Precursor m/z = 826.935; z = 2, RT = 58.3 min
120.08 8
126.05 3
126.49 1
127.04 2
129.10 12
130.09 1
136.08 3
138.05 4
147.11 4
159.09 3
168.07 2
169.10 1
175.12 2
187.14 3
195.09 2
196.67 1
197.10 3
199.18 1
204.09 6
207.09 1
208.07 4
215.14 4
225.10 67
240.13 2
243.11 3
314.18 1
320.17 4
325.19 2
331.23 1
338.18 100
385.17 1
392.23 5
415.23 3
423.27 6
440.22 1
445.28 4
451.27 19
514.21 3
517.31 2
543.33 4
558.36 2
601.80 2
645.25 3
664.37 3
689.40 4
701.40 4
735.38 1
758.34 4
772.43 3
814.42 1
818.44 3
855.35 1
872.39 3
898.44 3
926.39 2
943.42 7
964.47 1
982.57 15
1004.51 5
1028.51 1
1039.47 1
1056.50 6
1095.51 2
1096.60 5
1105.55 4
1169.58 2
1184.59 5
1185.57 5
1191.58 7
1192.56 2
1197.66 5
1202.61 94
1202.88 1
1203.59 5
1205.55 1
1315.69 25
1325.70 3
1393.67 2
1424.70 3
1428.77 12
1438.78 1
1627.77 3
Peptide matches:
* SHIIPTGEEMLNALK (near certain)
Mods: none
Theoretical neutral mass: 1651.8603 Da
Matched intensity: 70%
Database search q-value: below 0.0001
From protein: Inactive metallocarboxypeptidase ECM14 (SMACR_07026, A0A8S8ZTP8)
Protein's organism: Sordaria macrospora
Fragment annotation: b(3) (338.18) | y(11) (1202.61) | b(2) (225.10) | y(12) (1315.69) | b(4) (451.27) | y(1)-H2O (129.10) | y(13) (1428.77) | a(4) (423.27) | y(11)-H2O (1184.59) | y(9) (1004.51) | y(11)-NH3 (1185.57) | y(10) (1105.55) | y(6) (689.40) | y(4) (445.28) | b(3)-H2O (320.17) | y(1) (147.11) | int(PTGEE) (514.21) | a(2) (197.10) | y(7) (818.44) | int(PTGEEM) (645.25) | y(5) (558.36) | b(10) (1095.51) | y(11)++ (601.80) | b(13) (1393.67) | b(2)-H2O (207.09) | y(1)-NH3 (130.09) | b(9) (964.47) | int(PTGE) (385.17) | y(3) (331.23)

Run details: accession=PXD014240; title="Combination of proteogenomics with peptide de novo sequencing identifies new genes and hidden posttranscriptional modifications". Sampled organism(s): Sordaria macrospora. Experimental condition: strain: R19027 (wild type); genotype: wild type; genome: PRJNA391581; material: mycelium; time: 7 days; medium: BMM liquid medium; method: trypsin digestion, pH 8. Enzymatic digestion was performed using trypsin.